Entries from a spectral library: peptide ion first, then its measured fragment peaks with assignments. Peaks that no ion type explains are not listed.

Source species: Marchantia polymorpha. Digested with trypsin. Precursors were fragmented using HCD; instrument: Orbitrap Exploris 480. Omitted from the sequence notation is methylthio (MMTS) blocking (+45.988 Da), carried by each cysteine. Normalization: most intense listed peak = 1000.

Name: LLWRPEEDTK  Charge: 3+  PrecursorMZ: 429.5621
248.160 -- 1000 y2, 199.180 -- 707 a2, 129.102 -- 563 y1-H2O, 530.755 -- 529 y8²⁺, 147.113 -- 472 y1,
130.086 -- 350 y1-NH3, 587.298 -- 289 y9²⁺, 230.149 -- 181 y2-H2O, 343.187 -- 168 int WR, 718.324 -- 162 y6,
159.091 -- 139 Imm-W, 471.171 -- 137 int PEED, 227.175 -- 95 b2, 456.270 -- 82 int LWR, 569.283 -- 58 int WRPE,
363.187 -- 54 y3, 521.749 -- 48 y8-H2O²⁺, 227.102 -- 44 int PE, 231.134 -- 43 y2-NH3, 437.716 -- 36 y7²⁺,
578.291 -- 33 y9-H2O²⁺, 492.229 -- 32 y4, 700.313 -- 31 y6-H2O, 874.427 -- 29 y7, 272.175 -- 27 int LW-CO,
356.145 -- 27 int PEE, 300.171 -- 26 int LW, 857.403 -- 24 y7-NH3
ID confidence: secure, 99%